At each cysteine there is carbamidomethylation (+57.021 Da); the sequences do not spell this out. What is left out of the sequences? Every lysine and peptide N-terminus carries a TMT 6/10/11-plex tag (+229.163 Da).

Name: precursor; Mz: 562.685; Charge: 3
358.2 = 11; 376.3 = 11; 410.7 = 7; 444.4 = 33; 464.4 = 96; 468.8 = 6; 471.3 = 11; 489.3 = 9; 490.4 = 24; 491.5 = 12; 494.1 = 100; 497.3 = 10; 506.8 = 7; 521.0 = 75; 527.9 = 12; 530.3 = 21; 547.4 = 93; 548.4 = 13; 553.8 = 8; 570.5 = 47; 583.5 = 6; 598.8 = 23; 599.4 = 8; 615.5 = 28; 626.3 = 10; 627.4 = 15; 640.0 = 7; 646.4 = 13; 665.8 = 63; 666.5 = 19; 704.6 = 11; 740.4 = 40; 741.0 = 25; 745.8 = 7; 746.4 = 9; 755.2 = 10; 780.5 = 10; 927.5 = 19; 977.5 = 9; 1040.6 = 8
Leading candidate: VQIPIM[+15.9949]LVGNK
Estimated probability: 0.99
PTMs: oxidation on M6 | Matched intensity: 52% | From protein: GTP-binding protein Rheb (RHEB, Q15382) | Taxon: Homo sapiens | Measured neutral mass: 1685.033 Da | Residues the ladder does not order: V1-Q2, I3-I5
Peak annotations:
358.2 = 11 = y1-H2O; 376.3 = 11 = y1; 410.7 = 7 = unassigned; 444.4 = 33 = unassigned; 464.4 = 96 = b6++; 468.8 = 6 = unassigned; 471.3 = 11 = unassigned; 489.3 = 9 = unassigned; 490.4 = 24 = y2; 491.5 = 12 = unassigned; 494.1 = 100 = unassigned; 497.3 = 10 = unassigned; 506.8 = 7 = unassigned; 521.0 = 75 = b7++; 527.9 = 12 = unassigned; 530.3 = 21 = y3-NH3; 547.4 = 93 = y3; 548.4 = 13 = y3 13C; 553.8 = 8 = unassigned; 570.5 = 47 = b8++ or b3; 583.5 = 6 = unassigned; 598.8 = 23 = b9++; 599.4 = 8 = unassigned; 615.5 = 28 = y9++; 626.3 = 10 = unassigned; 627.4 = 15 = unassigned; 640.0 = 7 = unassigned; 646.4 = 13 = y4; 665.8 = 63 = unassigned; 666.5 = 19 = unassigned; 704.6 = 11 = unassigned; 740.4 = 40 = unassigned; 741.0 = 25 = unassigned; 745.8 = 7 = unassigned; 746.4 = 9 = unassigned; 755.2 = 10 = unassigned; 780.5 = 10 = b5; 927.5 = 19 = b6; 977.5 = 9 = unassigned; 1040.6 = 8 = b7

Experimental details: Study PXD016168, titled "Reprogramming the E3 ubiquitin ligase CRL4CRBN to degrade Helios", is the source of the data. Sample organism: Homo sapiens. Sample conditions: run type: fraction series; strain: Jurkat; material: cells; health: T-cell acute lymphoblastic leukemia cell line; time: 4 hours; tmt channels: vehicle (DMSO) x3, ALV1 1 µM, ALV2 1 µM; fraction: 4. The protease used was trypsin. Instrument: Orbitrap Fusion Lumos, CID. The fragment scans are low resolution (about ±0.5 m/z).